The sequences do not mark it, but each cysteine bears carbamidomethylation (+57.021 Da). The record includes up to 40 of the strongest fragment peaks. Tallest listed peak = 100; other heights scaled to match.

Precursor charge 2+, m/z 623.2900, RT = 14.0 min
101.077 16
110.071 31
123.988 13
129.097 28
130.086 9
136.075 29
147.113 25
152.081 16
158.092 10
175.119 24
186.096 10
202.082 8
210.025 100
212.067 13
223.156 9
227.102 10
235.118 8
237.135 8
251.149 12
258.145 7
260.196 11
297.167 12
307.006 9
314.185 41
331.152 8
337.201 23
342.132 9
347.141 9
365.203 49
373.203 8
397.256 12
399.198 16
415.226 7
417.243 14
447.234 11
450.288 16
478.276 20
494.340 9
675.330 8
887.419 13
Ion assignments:
y1: 175.119
y4: 447.234
y6: 675.330
y8: 887.419
y1-NH3: 158.092
b3-NH3: 342.132
Proposed peptides: {"QETPDEVGSQR": 0.90}
Formula: C49H80N16O22; Share of listed intensity explained: 11%; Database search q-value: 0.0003; Neutral mass: 1244.565 Da; Order not shown by the fragments: Q1-T3, P4-D5, E6-V7, G8-Q10

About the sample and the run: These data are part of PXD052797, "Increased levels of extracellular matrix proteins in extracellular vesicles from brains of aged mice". The sample under study is from Mus musculus. The study asks how aging changes the amount and protein cargo of extracellular vesicles in the mouse brain. EV fractions were isolated from hemibrains of 4-, 12- and 22-month-old mice (6 per age, both sexes) and profiled by label-free proteomics. Hemibrains collagenase-digested, differential centrifugation, sucrose gradient ultracentrifugation (EV fraction 2); 5 µg protein SDS-PAGE, three gel fractions per lane, trypsin digestion; LC-MS/MS on Q Exactive HF-X; spectral counting. Sample conditions: strain: C57BL/6J; material: brain extracellular vesicles. Protein digestion was performed with trypsin.